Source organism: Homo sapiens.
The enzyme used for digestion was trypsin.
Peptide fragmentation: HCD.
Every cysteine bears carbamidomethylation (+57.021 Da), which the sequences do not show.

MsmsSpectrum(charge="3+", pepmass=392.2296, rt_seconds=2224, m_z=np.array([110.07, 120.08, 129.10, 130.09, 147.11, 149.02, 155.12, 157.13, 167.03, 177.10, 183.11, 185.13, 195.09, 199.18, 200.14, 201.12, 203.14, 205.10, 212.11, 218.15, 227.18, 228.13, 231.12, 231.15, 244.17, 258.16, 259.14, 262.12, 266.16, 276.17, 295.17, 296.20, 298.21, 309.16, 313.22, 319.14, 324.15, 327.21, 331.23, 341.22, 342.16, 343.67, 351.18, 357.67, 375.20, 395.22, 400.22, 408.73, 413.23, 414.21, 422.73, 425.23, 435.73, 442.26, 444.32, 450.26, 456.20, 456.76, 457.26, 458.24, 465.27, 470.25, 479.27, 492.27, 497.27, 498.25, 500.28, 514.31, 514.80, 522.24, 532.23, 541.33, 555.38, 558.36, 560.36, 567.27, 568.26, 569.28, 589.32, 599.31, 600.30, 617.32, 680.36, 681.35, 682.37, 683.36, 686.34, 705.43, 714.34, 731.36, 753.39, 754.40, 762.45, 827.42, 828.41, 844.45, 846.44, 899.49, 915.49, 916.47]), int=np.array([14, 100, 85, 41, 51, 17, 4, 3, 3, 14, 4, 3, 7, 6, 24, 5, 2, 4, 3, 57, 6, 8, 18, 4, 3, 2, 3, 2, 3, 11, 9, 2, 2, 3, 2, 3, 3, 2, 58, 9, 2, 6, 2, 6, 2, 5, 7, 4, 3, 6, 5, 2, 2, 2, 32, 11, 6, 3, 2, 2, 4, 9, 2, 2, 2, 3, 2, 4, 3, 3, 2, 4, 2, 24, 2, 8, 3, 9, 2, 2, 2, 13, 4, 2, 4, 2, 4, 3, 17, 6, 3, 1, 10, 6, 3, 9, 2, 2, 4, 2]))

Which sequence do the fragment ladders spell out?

With a charge of 3+, the precursor at m/z 392.2296 amounts to 1173.667 Da as a neutral molecule.

Starting from water plus a proton (19.018), the y series reads from the C-terminus:
y1 147.11: +128.09 = K
y2 218.15: +71.04 = A
y3 331.23: +113.08 = L/I
y4 444.32: +113.09 = L/I
y5 558.36: +114.04 = N
y6 705.43: +147.07 = F
y7 762.45: +57.02 = G
Spacing between the final y ion and MH+: 412.22 = a gap that this step does not resolve

Starting from a proton (1.007), the b series reads from the N-terminus:
b2 276.17: +275.16 = possibly F + K (order not shown)
b3 413.23: +137.06 = H
b4 470.25: +57.02 = G
b5 617.32: +147.07 = F
b6 731.36: +114.04 = N
b7 844.45: +113.09 = L/I
From the end of the b ladder to the whole peptide (MH+, less water): 312.21 = a gap consistent with R + R

Combined: [275.16 Da]HGFNLLAK. These steps give only the mass of each gap. Leu and Ile weigh the same, so both are written L.

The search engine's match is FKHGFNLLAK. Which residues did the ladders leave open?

The gap of 275.16 is FK, calculated 275.163.
Total: 1173.666 Da calculated, 1173.667 Da from the precursor.

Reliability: 99%
Identified fragments: 110.07 [imm. H]; 120.08 [imm. F]; 129.10 [y1-H2O]; 130.09 [y1-NH3]; 147.11 [y1]; 157.13 [int LA-CO]; 177.10 [int GF-CO]; 185.13 [int LA]; 195.09 [int HG]; 199.18 [int LL-CO]; 200.14 [y2-H2O]; 201.12 [y2-NH3]; 205.10 [int GF]; 218.15 [y2]; 227.18 [int LL]; 228.13 [int NL]; 258.16 [b2-H2O]; 259.14 [b2-NH3]; 262.12 [int FN]; 266.16 [int KH]; 276.17 [b2]; 298.21 [int LLA]; 309.16 [b5 2+]; 313.22 [y3-H2O]; 319.14 [int GFN]; 331.23 [y3]; 341.22 [int NLL]; 342.16 [int HGF]; 357.67 [b6-NH3 2+]; 375.20 [int FNL]; 395.22 [b3-H2O]; 413.23 [b3]; 414.21 [b7-NH3 2+]; 422.73 [b7 2+]; 442.26 [a4]; 444.32 [y4]; 450.26 [y8 2+]; 456.20 [int HGFN]; 470.25 [b4]; 479.27 [b8 2+]; 514.31 [y9 2+]; 541.33 [y5-NH3]; 558.36 [y5]; 599.31 [b5-H2O]; 600.30 [b5-NH3]; 617.32 [b5]; 705.43 [y6]; 714.34 [b6-NH3]; 731.36 [b6]; 762.45 [y7]; 827.42 [b7-NH3]; 844.45 [b7]